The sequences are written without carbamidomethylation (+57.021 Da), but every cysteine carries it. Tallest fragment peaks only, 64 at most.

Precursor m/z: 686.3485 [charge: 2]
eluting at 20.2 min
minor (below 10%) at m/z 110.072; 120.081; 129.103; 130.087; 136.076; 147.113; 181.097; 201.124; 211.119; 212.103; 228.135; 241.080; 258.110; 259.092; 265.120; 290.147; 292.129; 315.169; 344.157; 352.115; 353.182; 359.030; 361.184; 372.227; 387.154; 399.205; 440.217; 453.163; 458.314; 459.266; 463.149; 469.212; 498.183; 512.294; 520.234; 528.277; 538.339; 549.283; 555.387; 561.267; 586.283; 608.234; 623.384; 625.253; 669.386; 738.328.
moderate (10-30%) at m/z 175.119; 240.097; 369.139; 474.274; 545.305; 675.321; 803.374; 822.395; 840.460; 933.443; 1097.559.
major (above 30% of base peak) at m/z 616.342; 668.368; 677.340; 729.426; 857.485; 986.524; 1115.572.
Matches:
  QQEEQLAALADR (99%)
Modified residues: none
Calculated mass: 1370.6790 Da
Explained intensity: 68%
Backbone bonds with an ion: 9 of 11
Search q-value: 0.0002
Protein: Uncharacterized protein (PPAR00522_LOCUS16122, A0A7S0VBU3)
Residues: 48-59
Annotated peaks:
1115.572 y10
677.340 precursor-H2O^2
616.342 y6
986.524 y9
729.426 y7
857.485 y8
545.305 y5
1097.559 y10-H2O
369.139 b3-NH3
840.460 y8-NH3
175.119 y1
240.097 b2-NH3
498.183 b4-NH3
625.253 b5-H2O
361.184 y3
549.283 y10-H2O^2
387.154 QEE internal
258.110 QE internal
259.092 EE internal
290.147 y2
344.157 y3-NH3
528.277 y5-NH3

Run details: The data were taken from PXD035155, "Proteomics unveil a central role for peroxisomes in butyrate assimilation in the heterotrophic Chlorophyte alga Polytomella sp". The specimen is from Polytomella sp. SAG 198.80. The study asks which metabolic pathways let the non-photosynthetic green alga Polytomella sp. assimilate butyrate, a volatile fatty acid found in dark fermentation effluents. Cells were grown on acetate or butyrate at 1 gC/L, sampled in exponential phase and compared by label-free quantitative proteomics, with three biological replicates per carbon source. The digestion used trypsin. Note that the instrument was Q Exactive HF.